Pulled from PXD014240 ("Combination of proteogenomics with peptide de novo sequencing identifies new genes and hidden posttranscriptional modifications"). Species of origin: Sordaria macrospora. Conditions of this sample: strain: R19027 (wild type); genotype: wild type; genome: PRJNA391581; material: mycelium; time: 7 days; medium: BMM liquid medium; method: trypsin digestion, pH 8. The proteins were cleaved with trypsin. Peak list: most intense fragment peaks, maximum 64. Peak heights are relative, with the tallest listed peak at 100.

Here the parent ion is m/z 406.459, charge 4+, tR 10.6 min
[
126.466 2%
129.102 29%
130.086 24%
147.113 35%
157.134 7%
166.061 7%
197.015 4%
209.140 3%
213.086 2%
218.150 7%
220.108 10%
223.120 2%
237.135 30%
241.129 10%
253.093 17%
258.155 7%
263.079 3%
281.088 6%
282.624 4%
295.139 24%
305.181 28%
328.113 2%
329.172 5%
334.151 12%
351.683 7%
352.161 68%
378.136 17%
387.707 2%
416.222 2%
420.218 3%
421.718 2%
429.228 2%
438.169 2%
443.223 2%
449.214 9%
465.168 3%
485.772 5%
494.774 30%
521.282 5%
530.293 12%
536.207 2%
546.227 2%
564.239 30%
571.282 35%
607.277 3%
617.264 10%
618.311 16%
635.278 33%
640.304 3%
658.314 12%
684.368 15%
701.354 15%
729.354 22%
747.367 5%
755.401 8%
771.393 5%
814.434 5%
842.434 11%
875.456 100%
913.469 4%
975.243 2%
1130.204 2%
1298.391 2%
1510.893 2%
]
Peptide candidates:
  VHDPDALTRPTDSAK (0.99)
Elemental formula: C68H111N21O25; Theoretical neutral mass: 1621.8060 Da; Matched intensity: 66%; Protein match: UBX domain-containing protein (SMACR_01455, A0A8S8ZTB5); Protein's organism: Sordaria macrospora; Order taken from the database: V1-H2, P10-D12
Peak identities:
129.102 → y1-H2O
130.086 → y1-NH3
147.113 → y1
209.140 → a2
213.086 → int. DP
218.150 → y2
237.135 → b2
253.093 → int. HD
258.155 → int. TR
282.624 → b5++
305.181 → y3
328.113 → int. DPD
334.151 → b3-H2O
352.161 → b3
387.707 → y7++
429.228 → y8-H2O++
449.214 → b4
485.772 → y9-H2O++
494.774 → y9++
521.282 → y10-H2O++
530.293 → y10++
546.227 → b5-H2O
564.239 → b5
617.264 → b6-H2O
618.311 → y6
635.278 → b6
875.456 → y8